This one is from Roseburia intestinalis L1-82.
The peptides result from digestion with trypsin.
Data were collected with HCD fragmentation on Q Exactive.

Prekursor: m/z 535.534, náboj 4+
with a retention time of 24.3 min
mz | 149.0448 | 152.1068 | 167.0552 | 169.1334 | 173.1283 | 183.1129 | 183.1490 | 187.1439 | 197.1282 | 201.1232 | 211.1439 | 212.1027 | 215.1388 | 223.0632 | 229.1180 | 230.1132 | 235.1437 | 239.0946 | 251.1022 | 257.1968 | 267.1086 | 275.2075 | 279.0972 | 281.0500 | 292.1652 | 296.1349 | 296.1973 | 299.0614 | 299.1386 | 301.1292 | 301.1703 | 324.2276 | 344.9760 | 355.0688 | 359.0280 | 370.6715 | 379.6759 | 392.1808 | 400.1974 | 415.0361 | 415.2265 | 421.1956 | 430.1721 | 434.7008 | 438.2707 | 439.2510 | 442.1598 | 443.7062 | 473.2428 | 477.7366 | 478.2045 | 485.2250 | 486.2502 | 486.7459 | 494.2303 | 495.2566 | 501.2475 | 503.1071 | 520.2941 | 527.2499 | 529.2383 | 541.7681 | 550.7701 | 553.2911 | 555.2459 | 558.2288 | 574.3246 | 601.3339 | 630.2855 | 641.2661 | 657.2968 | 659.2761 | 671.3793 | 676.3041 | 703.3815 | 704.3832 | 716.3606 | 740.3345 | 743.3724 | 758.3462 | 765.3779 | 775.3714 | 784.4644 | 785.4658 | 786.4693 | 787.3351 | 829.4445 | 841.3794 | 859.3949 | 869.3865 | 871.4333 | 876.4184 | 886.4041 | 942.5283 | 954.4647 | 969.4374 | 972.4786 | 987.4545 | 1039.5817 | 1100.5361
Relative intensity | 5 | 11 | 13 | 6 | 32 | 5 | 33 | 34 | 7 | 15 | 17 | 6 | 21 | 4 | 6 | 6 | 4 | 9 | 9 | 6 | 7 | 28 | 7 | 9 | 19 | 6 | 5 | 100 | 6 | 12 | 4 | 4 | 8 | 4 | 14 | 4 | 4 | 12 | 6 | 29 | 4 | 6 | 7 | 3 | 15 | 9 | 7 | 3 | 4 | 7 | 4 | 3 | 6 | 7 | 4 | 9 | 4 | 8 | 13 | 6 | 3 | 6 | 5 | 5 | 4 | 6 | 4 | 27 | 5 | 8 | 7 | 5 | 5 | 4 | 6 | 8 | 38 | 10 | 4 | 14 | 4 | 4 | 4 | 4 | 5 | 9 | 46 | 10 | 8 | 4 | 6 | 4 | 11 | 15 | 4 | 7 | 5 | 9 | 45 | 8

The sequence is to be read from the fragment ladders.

The precursor at m/z 535.534, charge 4+, has a neutral mass of 2138.107 Da.

y series, C-terminal residue first, counted from water plus a proton (19.018):
y2 275.2075: +256.1897 = maybe K + K
y3 438.2707: +163.0632 = Y
y4 601.3339: +163.0632 = Y
y5 716.3606: +115.0267 = D
y6 829.4445: +113.0839 = L/I
y7 942.5283: +113.0838 = L/I
y8 1039.5817: +97.0534 = P
The gap from the last y ion to the whole peptide (MH+) is 1099.53, which corresponds to an unread stretch

b series, N-terminal residue first, counted from a proton (1.007):
b2 215.1388: +214.1315 = maybe L/I + T; order not shown
b 743.3724: +528.2336 = an unread stretch
b 871.4333: +128.0609 = Q
b 972.4786: +101.0453 = T
b 1100.5361: +128.0575 = Q

Partial sequence: <214.1315><528.2336>QTQPLLDYY<256.1897>. Each L may be isoleucine.

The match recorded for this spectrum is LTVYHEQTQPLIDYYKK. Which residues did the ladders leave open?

214.1315: LT, 214.132 by calculation
528.2336: VYHE, 528.233 by calculation
256.1897: KK, 256.190 by calculation
Peptide mass: 2138.105 Da (calculated).

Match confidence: firm
Peak annotations: 187.14 -> a(2) | 197.13 -> b(2)-H2O | 215.14 -> b(2) | 257.20 -> y(2)-H2O | 275.21 -> y(2) | 296.20 -> b(3)-H2O | 301.17 -> y(4)++ | 324.23 -> internal-PLI | 392.18 -> internal-IDY | 400.20 -> internal-VYH | 415.23 -> y(6)++ | 430.17 -> internal-YHE | 438.27 -> y(3) | 442.16 -> internal-DYY | 477.74 -> b(8)-H2O++ | 486.75 -> b(8)++ | 501.25 -> internal-TVYH | 520.29 -> y(8)++ | 529.24 -> internal-VYHE | 541.77 -> b(9)-H2O++ | 550.77 -> b(9)++ | 555.25 -> internal-IDYY | 558.23 -> internal-YHEQ | 601.33 -> y(4) | 703.38 -> b(12)-H2O++ | 716.36 -> y(5) | 743.37 -> b(6) | 765.38 -> internal-PLIDYY | 829.44 -> y(6) | 871.43 -> b(7) | 942.53 -> y(7) | 954.46 -> b(8)-H2O | 972.48 -> b(8) | 1039.58 -> y(8) | 1100.54 -> b(9)